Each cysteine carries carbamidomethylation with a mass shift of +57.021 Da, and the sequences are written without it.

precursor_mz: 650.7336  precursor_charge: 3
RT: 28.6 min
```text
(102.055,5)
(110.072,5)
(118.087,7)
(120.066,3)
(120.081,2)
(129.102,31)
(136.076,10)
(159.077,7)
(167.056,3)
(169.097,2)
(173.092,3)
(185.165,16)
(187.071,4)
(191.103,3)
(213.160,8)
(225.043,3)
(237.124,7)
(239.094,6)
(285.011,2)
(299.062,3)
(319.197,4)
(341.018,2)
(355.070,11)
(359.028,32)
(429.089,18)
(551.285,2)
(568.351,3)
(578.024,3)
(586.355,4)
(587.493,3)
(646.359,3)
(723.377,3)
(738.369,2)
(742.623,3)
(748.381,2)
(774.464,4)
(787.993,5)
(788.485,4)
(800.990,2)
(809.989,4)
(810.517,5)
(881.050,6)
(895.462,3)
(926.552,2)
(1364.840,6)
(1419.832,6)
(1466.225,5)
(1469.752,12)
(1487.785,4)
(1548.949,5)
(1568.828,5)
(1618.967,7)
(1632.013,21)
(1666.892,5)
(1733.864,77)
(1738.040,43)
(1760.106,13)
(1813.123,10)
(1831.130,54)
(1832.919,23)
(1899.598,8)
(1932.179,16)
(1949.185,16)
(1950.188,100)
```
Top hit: VLYFKLRSKKTPAVKAT
Chance of being right: 90%
Modified residues: none
Elemental formula: C92H156N24O22
Cleavages seen: 7 of 16
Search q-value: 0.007
Protein match: ATP synthase F(0) complex subunit k, mitochondrial (ATP5MK, Q96IX5)
Species: Homo sapiens
Neutral mass: 1949.179 Da
Ions assigned:
mz,ion
120.066,y1
191.103,y2
319.197,y3
586.355,y6
787.993,y14++
1738.040,y15
213.160,b2
568.351,b9++
1364.840,b11
1632.013,b14
1760.106,b15
1831.130,b16
102.055,y1-H2O
173.092,y2-H2O
1813.123,b16-H2O
185.165,a2
1950.188,p
120.081,imm(F)
136.076,imm(Y)

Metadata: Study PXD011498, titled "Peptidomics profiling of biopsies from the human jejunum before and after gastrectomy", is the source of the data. The sample was prepared from Homo sapiens. The sample: material: jejunum biopsy tissue; extract: peptides, guanidine HCl homogenate, acetonitrile precipitation, HLB solid phase extraction, reduced and alkylated. No protease digestion was performed before the peptides were measured. Spectra were acquired on Q Exactive.